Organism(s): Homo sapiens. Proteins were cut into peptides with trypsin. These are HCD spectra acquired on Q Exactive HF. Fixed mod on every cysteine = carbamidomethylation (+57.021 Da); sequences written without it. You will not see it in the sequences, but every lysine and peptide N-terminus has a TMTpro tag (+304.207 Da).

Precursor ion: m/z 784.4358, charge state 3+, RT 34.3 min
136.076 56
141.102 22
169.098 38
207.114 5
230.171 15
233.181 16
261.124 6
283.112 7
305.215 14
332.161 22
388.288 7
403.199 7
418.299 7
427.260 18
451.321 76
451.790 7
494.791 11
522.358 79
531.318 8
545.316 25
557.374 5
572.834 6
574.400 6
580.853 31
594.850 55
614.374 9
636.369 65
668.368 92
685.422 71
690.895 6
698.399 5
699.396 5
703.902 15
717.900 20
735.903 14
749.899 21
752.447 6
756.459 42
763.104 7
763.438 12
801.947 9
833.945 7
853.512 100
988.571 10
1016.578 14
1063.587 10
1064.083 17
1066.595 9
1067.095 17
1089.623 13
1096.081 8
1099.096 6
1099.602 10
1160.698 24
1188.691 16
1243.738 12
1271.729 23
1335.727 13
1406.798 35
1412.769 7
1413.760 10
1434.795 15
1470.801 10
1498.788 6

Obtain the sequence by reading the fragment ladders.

The precursor sits at m/z 784.4358 with charge 3+, so the neutral mass is 2350.286 Da.

Stepping through the y ions from the C-terminus, beginning from water plus a proton (19.018):
y1 451.321: +432.303 = K(+304.21)
y2 522.358: +71.037 = A
y3 685.422: +163.064 = Y
y4 756.459: +71.037 = A
y5 853.512: +97.053 = P
y6 1016.578: +163.066 = Y
End of the y ladder to MH+: 1334.71 = unidentified residues

b-ion ladder, read starting at the N-terminus, from a single proton (1.007):
b1 418.299: +417.292 = L/I with the terminal +304.21
b2 574.400: +156.101 = R
b ion 988.571: +414.171 = unidentified residues
b ion 1089.623: +101.052 = T
b ion 1188.691: +99.068 = V
b ion 1335.727: +147.036 = M(+15.99)
b ion 1498.788: +163.061 = Y

So far the sequence reads LR(414.171 Da)TVM(+15.99)YPAYAK, with masses in place of the unread parts. I and L are not distinguished.

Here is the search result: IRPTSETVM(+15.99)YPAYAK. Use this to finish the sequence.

414.171: PTSE, 414.175 by calculation
Its calculated mass is 2350.285 Da, and the precursor gives 2350.286.

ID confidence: confident
Fragment annotation: [(136.076, "imm(Y)"), (141.102, "internal PA-CO"), (169.098, "internal PA"), (261.124, "internal YP"), (305.215, "whole tag"), (332.161, "internal YPA"), (403.199, "internal PAYA"), (418.299, "b1"), (427.260, "y5^2"), (451.321, "y1"), (494.791, "b6^2"), (522.358, "y2"), (545.316, "b7^2"), (557.374, "b2-NH3"), (574.400, "b2"), (594.850, "b8^2"), (668.368, "b9^2"), (685.422, "y3"), (749.899, "b10^2"), (756.459, "y4"), (763.104, "precursor-CH4SO^3"), (763.438, "precursor-CH4SO^3 isotope"), (833.945, "b12^2"), (853.512, "y5"), (988.571, "b6"), (1016.578, "y6"), (1089.623, "b7"), (1160.698, "a8"), (1188.691, "b8"), (1271.729, "b9-CH4SO"), (1335.727, "b9"), (1434.795, "b10-CH4SO"), (1470.801, "a10"), (1498.788, "b10")]